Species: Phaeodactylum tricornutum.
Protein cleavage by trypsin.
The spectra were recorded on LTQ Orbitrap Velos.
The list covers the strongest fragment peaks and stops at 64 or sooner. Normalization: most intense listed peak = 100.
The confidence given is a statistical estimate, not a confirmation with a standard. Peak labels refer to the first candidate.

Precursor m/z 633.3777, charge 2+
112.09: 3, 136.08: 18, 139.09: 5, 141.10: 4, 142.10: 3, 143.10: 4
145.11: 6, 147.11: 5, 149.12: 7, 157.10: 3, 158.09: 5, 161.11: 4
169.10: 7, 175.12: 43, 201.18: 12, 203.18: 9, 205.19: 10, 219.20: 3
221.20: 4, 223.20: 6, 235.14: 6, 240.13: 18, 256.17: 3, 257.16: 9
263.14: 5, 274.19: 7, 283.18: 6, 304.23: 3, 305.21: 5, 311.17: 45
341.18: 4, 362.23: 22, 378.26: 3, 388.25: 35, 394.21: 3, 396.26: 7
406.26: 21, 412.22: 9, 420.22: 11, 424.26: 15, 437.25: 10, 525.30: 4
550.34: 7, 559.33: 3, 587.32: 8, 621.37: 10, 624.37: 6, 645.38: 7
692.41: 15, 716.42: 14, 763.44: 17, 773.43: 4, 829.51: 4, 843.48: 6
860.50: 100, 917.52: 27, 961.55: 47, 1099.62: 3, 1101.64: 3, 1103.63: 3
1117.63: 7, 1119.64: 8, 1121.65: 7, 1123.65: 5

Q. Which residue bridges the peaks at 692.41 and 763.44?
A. The distance between the peaks is 71.03, which fits the residue mass of alanine (A), 71.04.

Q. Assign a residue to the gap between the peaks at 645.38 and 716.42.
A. Gap of 71.04 observed, consistent with residue mass 71.04 for alanine (A).

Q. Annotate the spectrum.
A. y8 (860.50) | internal-PAAA (311.17) | y1 (175.12) | b1 (406.26) | internal-PAA (240.13) | imm(Y) (136.08) | y7 (763.44) | internal-PAAAI (424.26) | y6 (692.41) | b5 (716.42) | y3-NH3 (420.22) | y5 (621.37) | y3 (437.25) | y2-NH3 (257.16) | internal-PAAAIY (587.32) | b4 (645.38) | y4 (550.34) | internal-PA (169.10) | y2 (274.19) | precursor-H2O++ (624.37) | internal-YV-CO (235.14) | y8-NH3 (843.48) | internal-YV (263.14) | y1-NH3 (158.09) | b6 (829.51) | imm(R-NH3) (112.09) | a1 (378.26) | internal-AAI (256.17)

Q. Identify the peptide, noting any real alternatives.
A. (itraq8)-TPAAAIYVR (prob. 0.99)

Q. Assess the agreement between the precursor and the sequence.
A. The expected m/z is 633.3796, making the error -3.0 ppm.

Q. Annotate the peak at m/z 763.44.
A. The ion y7 gives the peak at m/z 763.44; it corresponds to the last 7 residues (AAAIYVR), charge 1+.

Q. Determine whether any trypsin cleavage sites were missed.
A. It has none.